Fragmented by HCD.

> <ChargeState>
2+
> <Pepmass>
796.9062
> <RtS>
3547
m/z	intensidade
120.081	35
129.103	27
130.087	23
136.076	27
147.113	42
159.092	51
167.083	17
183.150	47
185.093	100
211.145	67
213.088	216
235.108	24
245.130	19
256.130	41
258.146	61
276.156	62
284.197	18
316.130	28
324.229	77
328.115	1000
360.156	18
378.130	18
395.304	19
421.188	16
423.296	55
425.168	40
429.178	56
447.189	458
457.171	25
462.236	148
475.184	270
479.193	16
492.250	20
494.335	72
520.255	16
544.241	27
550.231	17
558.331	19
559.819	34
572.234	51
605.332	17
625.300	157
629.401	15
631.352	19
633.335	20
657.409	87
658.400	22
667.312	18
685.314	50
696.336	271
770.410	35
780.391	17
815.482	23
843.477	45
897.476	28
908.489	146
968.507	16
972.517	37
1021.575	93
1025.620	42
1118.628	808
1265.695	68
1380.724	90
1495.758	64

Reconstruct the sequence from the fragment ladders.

The precursor at m/z 796.9062 with charge 2+ has a neutral mass of 1591.798 Da.

Here is the y series, read from the C-terminus and starting from water plus a proton (19.018):
y1 147.113: +128.095 = K
y2 276.156: +129.043 = E
y3 462.236: +186.080 = W
y4 625.300: +163.064 = Y
y5 696.336: +71.036 = A
y7 908.489: +212.153 = possibly L/I + V (order not shown)
y8 1021.575: +113.086 = L/I
y9 1118.628: +97.053 = P
y10 1265.695: +147.067 = F
y11 1380.724: +115.029 = D
y12 1495.758: +115.034 = D
From the last y ion to the whole peptide (MH+): 97.05 = P

Beginning at a proton (1.007), read the b ions from the N-terminus:
b2 213.088: +212.081 = possibly D + P (order not shown)
b3 328.115: +115.027 = D
b4 475.184: +147.069 = F
b5 572.234: +97.050 = P
b6 685.314: +113.080 = L/I
b8 897.476: +212.162 = possibly L/I + V (order not shown)
b9 968.507: +71.031 = A

From these steps alone: PDDFPL[212.162 Da]AYWEK. I and L are not distinguished.

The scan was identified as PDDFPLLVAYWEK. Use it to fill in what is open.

212.162 Da is LV, whose residues add up to 212.152.
Peptide mass: 1591.792 Da (calculated).

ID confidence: firm
What each peak is: imm(F) (120.08) | y(1)-H2O (129.10) | y(1)-NH3 (130.09) | imm(Y) (136.08) | y(1) (147.11) | imm(W) (159.09) | internal-PL-CO (183.15) | a(2) (185.09) | internal-PL (211.15) | b(2) (213.09) | internal-AY (235.11) | internal-FP (245.13) | y(2)-H2O (258.15) | y(2) (276.16) | internal-LVA (284.20) | internal-WE (316.13) | internal-PLL (324.23) | b(3) (328.12) | internal-DFP (360.16) | internal-DDF (378.13) | internal-AYW (421.19) | internal-PLLV (423.30) | a(4) (447.19) | b(4)-H2O (457.17) | y(3) (462.24) | b(4) (475.18) | internal-YWE (479.19) | internal-PLLVA (494.34) | internal-VAYW (520.26) | a(5) (544.24) | internal-AYWE (550.23) | y(9)²⁺ (559.82) | b(5) (572.23) | y(4) (625.30) | b(6)-H2O (667.31) | b(6) (685.31) | y(5) (696.34) | b(7)-H2O (780.39) | b(8) (897.48) | y(7) (908.49) | b(9) (968.51) | y(8) (1021.58) | y(9) (1118.63) | y(10) (1265.70) | y(11) (1380.72) | y(12) (1495.76)